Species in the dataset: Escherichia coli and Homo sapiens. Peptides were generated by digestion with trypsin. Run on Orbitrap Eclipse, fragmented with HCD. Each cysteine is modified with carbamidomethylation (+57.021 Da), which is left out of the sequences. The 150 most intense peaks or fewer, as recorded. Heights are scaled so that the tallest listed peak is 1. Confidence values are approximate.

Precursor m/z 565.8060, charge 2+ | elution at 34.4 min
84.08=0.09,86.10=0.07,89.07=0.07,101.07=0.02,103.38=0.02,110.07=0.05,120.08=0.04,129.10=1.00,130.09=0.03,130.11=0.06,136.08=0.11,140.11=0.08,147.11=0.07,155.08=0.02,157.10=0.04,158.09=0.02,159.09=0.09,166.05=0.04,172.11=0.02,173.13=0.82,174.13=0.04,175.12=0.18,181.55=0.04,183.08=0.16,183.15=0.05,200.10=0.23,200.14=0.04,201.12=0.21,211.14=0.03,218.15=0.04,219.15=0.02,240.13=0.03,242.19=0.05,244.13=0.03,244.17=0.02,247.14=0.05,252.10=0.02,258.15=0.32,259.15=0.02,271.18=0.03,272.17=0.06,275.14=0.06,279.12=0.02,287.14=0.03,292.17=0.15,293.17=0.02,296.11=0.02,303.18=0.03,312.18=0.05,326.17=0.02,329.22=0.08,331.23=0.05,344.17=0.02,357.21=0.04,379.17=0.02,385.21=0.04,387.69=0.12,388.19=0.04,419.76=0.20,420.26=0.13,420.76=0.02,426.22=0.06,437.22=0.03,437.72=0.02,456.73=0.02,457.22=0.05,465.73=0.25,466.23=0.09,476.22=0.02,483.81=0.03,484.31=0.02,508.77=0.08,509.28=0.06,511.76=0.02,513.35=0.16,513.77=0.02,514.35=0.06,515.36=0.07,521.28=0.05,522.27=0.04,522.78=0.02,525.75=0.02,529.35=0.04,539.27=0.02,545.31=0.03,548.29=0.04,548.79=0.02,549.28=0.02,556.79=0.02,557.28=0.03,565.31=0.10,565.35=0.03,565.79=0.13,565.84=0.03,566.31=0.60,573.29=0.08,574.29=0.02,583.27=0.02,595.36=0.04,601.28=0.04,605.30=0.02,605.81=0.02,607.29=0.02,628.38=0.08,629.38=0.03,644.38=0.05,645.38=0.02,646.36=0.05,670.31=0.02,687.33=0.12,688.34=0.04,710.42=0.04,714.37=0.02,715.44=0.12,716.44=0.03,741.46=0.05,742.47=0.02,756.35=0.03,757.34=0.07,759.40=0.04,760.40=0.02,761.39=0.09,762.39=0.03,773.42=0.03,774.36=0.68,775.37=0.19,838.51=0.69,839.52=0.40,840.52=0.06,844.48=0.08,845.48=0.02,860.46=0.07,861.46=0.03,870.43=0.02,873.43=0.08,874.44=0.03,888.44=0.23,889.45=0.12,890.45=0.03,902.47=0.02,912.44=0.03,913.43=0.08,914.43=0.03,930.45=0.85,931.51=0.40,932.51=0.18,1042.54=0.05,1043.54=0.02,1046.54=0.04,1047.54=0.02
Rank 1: AQSEAEK[Propionyl]LAK
Estimated probability: 90%
Calculated monoisotopic mass: 1129.5979 Da
Precursor error: -0.4 ppm
Share of listed intensity explained: 23%
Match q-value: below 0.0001
Source protein: Moesin (MSN, P26038)
Location: 382-391
Taxon: Homo sapiens
Order not shown by the fragments: A1-Q2, A5-E6
Peak labels: y1 (147.11); y2 (218.15); y3 (331.23); y4 (515.36); y6 (715.44); y7 (844.48); y8 (931.51); b2 (200.10); b3 (287.14); y1-H2O (129.10); y1-NH3 (130.09); y2-H2O (200.14); y2-NH3 (201.12); y9-NH3 (1042.54); y9-H2O 2+ (521.28); b2-NH3 (183.08); a2 (172.11); imm. K-NH3 (84.08); imm. L/I (86.10); imm. Q (101.07); y1-H2O 13C (130.11); y6 13C (716.44); y7 13C (845.48); y8 13C (932.51); y9-NH3 13C (1043.54)